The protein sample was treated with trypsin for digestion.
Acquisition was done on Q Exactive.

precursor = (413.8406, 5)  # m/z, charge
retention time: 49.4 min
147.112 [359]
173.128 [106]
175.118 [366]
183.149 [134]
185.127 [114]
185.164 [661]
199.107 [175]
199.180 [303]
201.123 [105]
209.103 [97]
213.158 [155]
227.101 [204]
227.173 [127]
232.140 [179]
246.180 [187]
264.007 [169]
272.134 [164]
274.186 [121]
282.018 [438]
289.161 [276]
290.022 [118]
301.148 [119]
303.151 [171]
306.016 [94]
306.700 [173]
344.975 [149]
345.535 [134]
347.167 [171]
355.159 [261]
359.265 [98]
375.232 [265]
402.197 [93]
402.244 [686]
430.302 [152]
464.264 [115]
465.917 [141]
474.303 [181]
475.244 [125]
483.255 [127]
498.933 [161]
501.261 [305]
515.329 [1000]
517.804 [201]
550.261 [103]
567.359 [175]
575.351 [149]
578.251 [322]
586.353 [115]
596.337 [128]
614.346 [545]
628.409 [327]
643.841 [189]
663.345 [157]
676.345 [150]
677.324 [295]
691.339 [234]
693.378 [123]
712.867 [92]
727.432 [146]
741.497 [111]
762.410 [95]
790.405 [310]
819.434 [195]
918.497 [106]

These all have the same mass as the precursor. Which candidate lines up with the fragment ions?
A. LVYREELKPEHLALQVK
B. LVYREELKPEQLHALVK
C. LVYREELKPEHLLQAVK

The answer is B.

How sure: 0.99
Fragment annotation:
y1+ +K 147.11
y2+ +V 246.18
y3+ +L 359.27
y4+ +A 430.30
y5+ +H 567.36
y9++ 517.80
y9+++ 345.54
b2+ +LV 213.16
b6+ 790.41
b11++ 693.38
y15-NH3++ 918.50
a2+ 185.16
a6+ 762.41
Further peaks fit a co-eluting peptide: KGDTVLILINR, 3+, precursor 414.59. Ions: y1+ 175.12, y2+ 289.16, b3+ 301.15, b4+ 402.20, y3+ 402.24, b5+ 501.26, y4+ 515.33, b6+ 614.35, y5+ 628.41, b7+ 727.43, y6+ 741.50